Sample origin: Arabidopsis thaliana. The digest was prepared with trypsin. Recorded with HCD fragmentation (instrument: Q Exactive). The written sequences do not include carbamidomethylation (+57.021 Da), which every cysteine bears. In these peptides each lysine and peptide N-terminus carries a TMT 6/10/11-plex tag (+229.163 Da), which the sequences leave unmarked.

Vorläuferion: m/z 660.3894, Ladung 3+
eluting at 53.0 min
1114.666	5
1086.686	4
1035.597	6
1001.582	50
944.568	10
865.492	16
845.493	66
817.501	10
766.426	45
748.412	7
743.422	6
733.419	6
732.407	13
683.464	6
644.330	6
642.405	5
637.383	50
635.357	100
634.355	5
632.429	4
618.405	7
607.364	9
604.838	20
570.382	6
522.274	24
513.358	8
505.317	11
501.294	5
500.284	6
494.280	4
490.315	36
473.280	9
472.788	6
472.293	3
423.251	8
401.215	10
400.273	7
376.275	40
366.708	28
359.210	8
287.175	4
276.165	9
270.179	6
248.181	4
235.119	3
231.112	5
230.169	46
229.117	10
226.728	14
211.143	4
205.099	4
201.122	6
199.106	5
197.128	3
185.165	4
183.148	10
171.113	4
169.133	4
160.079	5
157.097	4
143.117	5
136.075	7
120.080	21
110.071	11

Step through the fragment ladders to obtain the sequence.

Neutral precursor mass: 1978.146 Da, from m/z 660.3894 at charge 3+.

y ions in order from the C-terminus, measured from water plus a proton (19.018):
y1 376.275: +357.257 = K(+229.16)
y2 490.315: +114.040 = N
y3 637.383: +147.068 = F
y4 766.426: +129.043 = E
y5 865.492: +99.066 = V
y7 1035.597: +170.105 = a gap that may be A + V, or G + L/I (this step gives no order)
From the final y ion to the whole peptide (MH+): 943.56 = an unresolved gap

Start at 1.007 (a proton) and follow the b series from the N-terminus:
b1 359.210: +358.203 = E with the terminal +229.16
b2 522.274: +163.064 = Y
b3 635.357: +113.083 = L/I
b4 732.407: +97.050 = P
b5 845.493: +113.086 = L/I
b6 944.568: +99.075 = V
b7 1001.582: +57.014 = G
b8 1114.666: +113.084 = L/I

The peptide assignment is EYLPIVGLVEFNK, for which the calculated mass is 1978.154 Da. The masses do not tell L from I, so that choice is not read from the ladders.

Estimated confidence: very high, 99%
Assigned peaks: imm. F at 120.080 | imm. Y at 136.075 | internal GL-CO at 143.117 | internal VG at 157.097 | internal GL at 171.113 | internal LP-CO at 183.148 | internal VE-CO at 201.122 | internal LP at 211.143 | internal VE at 229.117 | cleaved tag at 230.169 | internal IVG at 270.179 | b1 at 359.210 | y1 at 376.275 | y2 at 490.315 | a2 at 494.280 | b2 at 522.274 | a3 at 607.364 | b3 at 635.357 | y3 at 637.383 | b4 at 732.407 | b4 M+1 at 733.419 | y4-H2O at 748.412 | y4 at 766.426 | a5 at 817.501 | b5 at 845.493 | y5 at 865.492 | b6 at 944.568 | b7 at 1001.582 | y7 at 1035.597 | b8 at 1114.666